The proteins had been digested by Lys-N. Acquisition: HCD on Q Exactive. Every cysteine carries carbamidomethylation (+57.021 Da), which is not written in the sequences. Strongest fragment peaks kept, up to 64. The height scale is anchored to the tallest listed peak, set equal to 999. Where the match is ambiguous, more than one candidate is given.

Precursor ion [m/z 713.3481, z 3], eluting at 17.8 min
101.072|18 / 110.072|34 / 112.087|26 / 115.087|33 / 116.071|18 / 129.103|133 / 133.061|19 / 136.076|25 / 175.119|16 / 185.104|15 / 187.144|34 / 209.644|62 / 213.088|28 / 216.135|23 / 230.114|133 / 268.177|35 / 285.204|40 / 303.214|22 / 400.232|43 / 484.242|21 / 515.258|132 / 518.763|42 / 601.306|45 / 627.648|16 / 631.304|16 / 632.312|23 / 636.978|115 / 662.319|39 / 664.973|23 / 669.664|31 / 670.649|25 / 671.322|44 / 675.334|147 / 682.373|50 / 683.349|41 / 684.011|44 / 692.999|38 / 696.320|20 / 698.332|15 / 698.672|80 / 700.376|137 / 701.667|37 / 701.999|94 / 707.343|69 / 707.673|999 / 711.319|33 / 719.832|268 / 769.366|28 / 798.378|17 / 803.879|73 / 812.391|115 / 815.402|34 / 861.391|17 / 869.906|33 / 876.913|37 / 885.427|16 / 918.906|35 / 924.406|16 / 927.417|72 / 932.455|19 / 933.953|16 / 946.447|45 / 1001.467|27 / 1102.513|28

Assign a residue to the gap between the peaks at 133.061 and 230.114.
Observed difference: 97.053. Matching residue: proline (P). Residue mass: 97.053.

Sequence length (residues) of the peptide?
18 residues.

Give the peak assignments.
{"y1": 133.061, "y2": 230.114, "y5": 601.306, "y6": 700.376, "y7": 815.402, "y9": 1001.467, "y10": 1102.513, "y14^2": 812.391, "y15^2": 869.906, "y16^2": 927.417, "y17^3": 670.649, "b2": 285.204, "b3": 400.232, "b4": 515.258, "b8^2": 518.763, "b11^2": 662.319, "b12^2": 719.832, "b13^2": 769.366, "b15^2": 876.913, "y2-NH3": 213.088, "y6-NH3": 683.349, "y7-NH3": 798.378, "y15-NH3^2": 861.391, "y16-NH3^2": 918.906, "b2-NH3": 268.177, "b12-NH3^2": 711.319, "b14-H2O^2": 803.879, "b16-NH3^2": 946.447, "precursor-H2O^3": 707.343, "precursor-NH3^3": 707.673, "immonium Q": 101.072, "immonium R-NH3": 112.087, "immonium Y": 136.076}

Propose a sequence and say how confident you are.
{"KRDDYTTRTGEDVSQRPN": "99%"}